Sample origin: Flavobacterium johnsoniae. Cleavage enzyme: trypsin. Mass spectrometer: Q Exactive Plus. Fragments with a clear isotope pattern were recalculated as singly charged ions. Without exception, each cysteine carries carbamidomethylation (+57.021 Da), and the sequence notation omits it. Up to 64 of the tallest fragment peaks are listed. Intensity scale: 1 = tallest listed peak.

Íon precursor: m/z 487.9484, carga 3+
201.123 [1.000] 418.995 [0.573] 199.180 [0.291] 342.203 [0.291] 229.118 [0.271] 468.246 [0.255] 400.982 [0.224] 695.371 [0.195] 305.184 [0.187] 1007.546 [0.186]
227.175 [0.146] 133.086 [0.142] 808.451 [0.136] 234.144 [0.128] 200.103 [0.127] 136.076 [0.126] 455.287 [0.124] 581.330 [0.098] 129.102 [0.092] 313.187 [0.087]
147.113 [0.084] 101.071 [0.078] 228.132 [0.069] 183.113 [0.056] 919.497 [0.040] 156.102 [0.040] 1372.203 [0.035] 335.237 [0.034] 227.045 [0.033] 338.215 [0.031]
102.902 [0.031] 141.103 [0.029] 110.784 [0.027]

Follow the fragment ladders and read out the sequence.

The neutral mass of the precursor (m/z 487.9484, 3+) is 1460.823 Da.

Reading the y ions from the C-terminus, with water plus a proton (19.018) as the start:
y1 147.113: +128.095 = K
y2 234.144: +87.031 = S
y3 305.184: +71.040 = A
y4 468.246: +163.062 = Y
y5 581.330: +113.084 = L/I
y6 695.371: +114.041 = N
y7 808.451: +113.080 = L/I
y9 1007.546: +199.095 = a gap consistent with A + Q
MH+ exceeds the last y ion by 454.28, corresponding to a gap that this step does not resolve

We read the b series from the N-terminus, starting from a proton (1.007):
b2 229.118: +228.111 = a gap consistent with D + L/I, or E + V, or M + P
b3 342.203: +113.085 = L/I
b4 455.287: +113.084 = L/I

Partial sequence: [gap 228.111]LL[gap 199.095]LNLYASK. I and L are not distinguished.

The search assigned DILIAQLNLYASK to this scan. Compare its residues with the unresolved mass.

228.111: DI, 228.111 by calculation
199.095: AQ, 199.096 by calculation
Calculated mass 1460.824 Da; observed 1460.823 Da.

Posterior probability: 99%
Interpreted peaks:
mz,ion
147.113,y1+ +K
234.144,y2+ +S
305.184,y3+ +A
468.246,y4+ +Y
581.330,y5+ +L
695.371,y6+ +N
808.451,y7+ +L
1007.546,y9+ +AQ
229.118,b2+ +DI
342.203,b3+ +L
455.287,b4+ +I
129.102,y1-H2O+
919.497,y8-NH3+
201.123,a2+
199.180,internal IL-CO
200.103,internal AQ
227.175,internal IL
228.132,internal LN
313.187,internal IAQ
101.071,imm. Q
136.076,imm. Y